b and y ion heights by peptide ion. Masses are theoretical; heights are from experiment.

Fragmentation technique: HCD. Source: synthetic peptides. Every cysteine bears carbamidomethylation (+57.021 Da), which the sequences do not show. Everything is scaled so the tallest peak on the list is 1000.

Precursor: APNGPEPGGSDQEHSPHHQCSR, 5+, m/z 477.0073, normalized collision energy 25
605.92;1000 = y16^3+
573.57;633 = y15^3+
566.26;263 = b6
554.57;216 = y14^3+
340.16;171 = b4
461.21;72 = y7^2+
437.21;66 = b5
859.86;66 = y15^2+
344.15;58 = y5^2+
550.24;55 = y4
504.73;51 = y8^2+
535.56;41 = y13^3+
506.55;36 = y12^3+
573.25;36 = y9^2+
831.35;26 = y14^2+
275.62;25 = y4^2+

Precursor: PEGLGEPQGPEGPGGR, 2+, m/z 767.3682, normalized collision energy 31
951.46;1000 = y10
284.12;289 = b3
1137.53;286 = y12
583.27;274 = b6
726.35;221 = y8
227.10;199 = b2
443.24;166 = y5
1307.63;143 = y14
476.24;139 = y10^2+
397.21;120 = b4
669.33;109 = y7
1080.51;65 = y11
386.21;55 = y4
1250.61;50 = y13
1436.68;48 = y15
854.41;46 = y9
454.23;38 = b5
654.32;38 = y14^2+
808.38;32 = b8
175.12;30 = y1
865.41;27 = b9
680.33;16 = b7
1091.50;16 = b11
572.28;14 = y6
289.16;13 = y3
569.27;8 = y12^2+

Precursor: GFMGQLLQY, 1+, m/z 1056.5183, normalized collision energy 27
634.30;1000 = b6
747.39;674 = b7
875.44;347 = b8
521.22;340 = b5
310.14;254 = y2
336.14;172 = b3
393.16;131 = b4
423.22;100 = y3
536.31;99 = y4
205.10;65 = b2
852.43;56 = y7
664.37;29 = y5
721.39;25 = y6

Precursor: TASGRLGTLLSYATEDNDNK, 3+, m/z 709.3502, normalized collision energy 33
857.48;1000 = b9
835.34;992 = y7
906.38;852 = y8
173.09;548 = b2
605.25;477 = y5
261.16;450 = y2
1057.60;401 = b11
744.40;399 = b8
1156.48;394 = y10
734.30;387 = y6
970.57;364 = b10
490.23;341 = y4
1069.44;246 = y9
376.18;168 = y3
977.48;159 = y18^2+
429.25;151 = b9^2+
147.11;128 = y1
529.30;107 = b11^2+
485.79;89 = b10^2+
1220.66;87 = b12
372.70;71 = b8^2+
643.35;69 = b7
1269.56;47 = y11
418.18;46 = y7^2+
1291.70;42 = b13
586.33;40 = b6
260.12;40 = b3
646.35;38 = b13^2+
933.96;28 = y17^2+
610.84;20 = b12^2+
453.69;18 = y8^2+

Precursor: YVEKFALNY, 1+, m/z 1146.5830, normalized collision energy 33
738.38;1000 = b6
667.34;860 = b5
263.14;640 = b2
851.47;532 = b7
392.18;455 = b3
755.41;252 = y6
520.28;209 = b4
409.21;158 = y3
965.51;135 = b8
884.45;103 = y7
296.12;75 = y2
627.31;65 = y5

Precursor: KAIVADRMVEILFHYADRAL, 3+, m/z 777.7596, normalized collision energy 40
708.37;1000 = y6
359.24;648 = y3
845.43;624 = y7
545.30;527 = y5
557.31;424 = b10^2+
1113.61;407 = b10
992.49;384 = y8
423.22;348 = y7^2+
200.14;303 = b2
1010.03;236 = y17^2+
1066.57;229 = y18^2+
1102.09;221 = y19^2+
132.10;180 = y1
867.46;178 = y14^2+
313.22;157 = b3
613.85;145 = b11^2+
1105.58;145 = y9
960.49;108 = y16^2+
1226.69;103 = b11
474.27;86 = y4
412.29;67 = b4
496.75;63 = y8^2+
1218.66;57 = y10
492.79;55 = b9^2+
443.25;53 = b8^2+
1339.78;46 = b12
670.39;39 = b12^2+
754.46;37 = b7
203.14;36 = y2
885.50;33 = b8
984.57;32 = b9
553.29;30 = y9^2+
598.36;28 = b6
924.97;26 = y15^2+

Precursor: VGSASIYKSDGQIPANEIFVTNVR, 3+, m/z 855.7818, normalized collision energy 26
630.34;1000 = y11^2+
1259.67;890 = y11
735.41;739 = y6
1306.66;405 = b13
848.50;389 = y7
1193.58;277 = b12
588.35;244 = y5
489.27;221 = y8^2+
489.28;221 = y4
597.29;216 = b12^2+
1091.58;160 = y9
977.54;147 = y8
686.88;122 = y12^2+
1162.62;118 = y10
859.42;117 = b17^2+
175.12;73 = y1
315.17;73 = b4
244.13;67 = b3
388.23;66 = y3
653.84;61 = b13^2+
1008.50;59 = b10
893.47;58 = b9
157.10;57 = b2
678.35;54 = b7
515.28;50 = b6
1065.52;47 = b11
806.44;43 = b8
402.20;40 = b5
533.26;36 = b11^2+
737.88;27 = b15^2+
702.36;26 = b14^2+

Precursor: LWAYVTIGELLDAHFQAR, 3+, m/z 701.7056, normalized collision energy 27
902.47;1000 = y16^2+
735.89;551 = y13^2+
866.95;451 = y15^2+
300.17;434 = b2
785.42;407 = y14^2+
628.82;245 = y11^2+
1256.64;214 = y11
371.21;200 = b3
685.36;175 = y12^2+
844.41;153 = y7
957.49;136 = y8
658.34;102 = y5
729.38;98 = y6
995.51;88 = y17^2+
1070.57;83 = y9
521.28;69 = y4
534.27;46 = b4
1369.72;46 = y12
1470.77;43 = y13
1199.62;42 = y10
734.39;32 = b6
600.31;32 = y10^2+
374.21;30 = y3
535.79;28 = y9^2+
633.34;28 = b5
175.12;24 = y1
246.16;21 = y2
847.47;21 = b7
479.25;17 = y8^2+
365.19;16 = y6^2+
1146.62;11 = b10
422.71;6 = y7^2+
329.67;4 = y5^2+